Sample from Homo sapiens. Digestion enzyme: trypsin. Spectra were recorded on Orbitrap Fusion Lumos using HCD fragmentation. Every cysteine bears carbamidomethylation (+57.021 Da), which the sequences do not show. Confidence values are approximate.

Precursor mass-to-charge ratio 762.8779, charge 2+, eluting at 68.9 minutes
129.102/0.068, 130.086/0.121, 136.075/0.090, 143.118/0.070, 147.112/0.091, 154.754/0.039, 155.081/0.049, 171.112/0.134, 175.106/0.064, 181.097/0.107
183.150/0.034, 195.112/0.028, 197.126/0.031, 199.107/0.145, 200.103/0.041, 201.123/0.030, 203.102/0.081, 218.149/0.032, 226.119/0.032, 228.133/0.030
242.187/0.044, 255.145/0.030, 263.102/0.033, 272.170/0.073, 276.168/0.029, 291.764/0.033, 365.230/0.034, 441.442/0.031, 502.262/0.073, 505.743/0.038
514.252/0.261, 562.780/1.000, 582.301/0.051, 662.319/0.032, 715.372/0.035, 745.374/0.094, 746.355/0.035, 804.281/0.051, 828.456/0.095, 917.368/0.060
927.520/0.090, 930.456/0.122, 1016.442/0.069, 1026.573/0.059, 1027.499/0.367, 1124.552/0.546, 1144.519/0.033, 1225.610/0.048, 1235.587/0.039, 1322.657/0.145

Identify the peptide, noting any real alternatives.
{"TTPTPPGQYFYPR": "firm"}

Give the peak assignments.
136.075: immonium Y; 155.081: int PG; 171.112: int TP-CO; 175.106: a2; 181.097: int TP-H2O; 195.112: int PP; 199.107: int TP; 203.102: b2; 255.145: y2-NH3; 272.170: y2; 505.743: y8-NH3 2+; 514.252: y8 2+; 562.780: y9 2+; 582.301: y4; 745.374: y5; 930.456: y7; 1027.499: y8; 1124.552: y9; 1225.610: y10; 1235.587: b11-H2O; 1322.657: y11

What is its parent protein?
Transcription factor JunB (JUNB, P17275), residues 101 to 113.